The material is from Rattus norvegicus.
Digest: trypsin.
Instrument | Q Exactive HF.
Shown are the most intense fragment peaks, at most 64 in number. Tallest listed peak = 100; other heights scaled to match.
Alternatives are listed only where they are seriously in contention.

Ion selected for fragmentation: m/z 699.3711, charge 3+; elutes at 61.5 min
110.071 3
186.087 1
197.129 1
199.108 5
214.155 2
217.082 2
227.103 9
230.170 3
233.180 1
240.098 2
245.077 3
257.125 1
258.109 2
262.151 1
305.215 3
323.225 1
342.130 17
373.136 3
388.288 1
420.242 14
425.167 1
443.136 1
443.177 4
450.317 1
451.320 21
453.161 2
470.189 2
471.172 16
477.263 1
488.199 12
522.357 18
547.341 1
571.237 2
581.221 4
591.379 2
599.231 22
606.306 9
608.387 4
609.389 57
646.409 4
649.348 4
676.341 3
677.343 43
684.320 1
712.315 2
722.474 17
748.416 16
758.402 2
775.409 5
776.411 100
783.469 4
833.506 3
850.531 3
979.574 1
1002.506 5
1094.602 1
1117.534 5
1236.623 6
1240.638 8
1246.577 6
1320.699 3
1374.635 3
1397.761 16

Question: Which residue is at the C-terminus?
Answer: That is lysine (K).

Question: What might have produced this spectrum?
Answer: (+304.21)-N(+0.98)GEAVPEDEQISAK(+304.21)
Match confidence: secure, 99%
Not ruled out: none

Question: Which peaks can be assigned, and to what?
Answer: 776.411 b5 | 609.389 y3 | 677.343 b4 | 599.231 internal PEDEQ | 451.320 y1 | 522.357 y2 | 722.474 y4 | 342.130 internal PED | 748.416 a5 | 471.172 internal PEDE | 420.242 b1 | 227.103 internal PE | 606.306 b3 | 1246.577 b9 | 199.108 internal PE-28 | 1002.506 b7 | 1117.534 b8 | 649.348 a4 | 245.077 internal ED | 373.136 internal DEQ | 305.215 intact tag | 850.531 y5 | 833.506 y5-17 | 1320.699 y9 | 1374.635 b10 | 758.402 b5-18 | 591.379 y3-18 | 712.315 internal PEDEQI | 240.098 internal EQ-18 | 217.082 internal ED-28 | 258.109 internal EQ | 1094.602 y7 | 979.574 y6 | 477.263 b2 | 197.129 internal VP

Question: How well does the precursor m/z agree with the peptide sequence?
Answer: Theoretical m/z = 699.3716, thus error = -0.7 ppm.

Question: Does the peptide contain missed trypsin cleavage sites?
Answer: No missed sites.

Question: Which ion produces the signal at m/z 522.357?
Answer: m/z 522.357, ion y2, the last 2 residues (AK), charge 1+.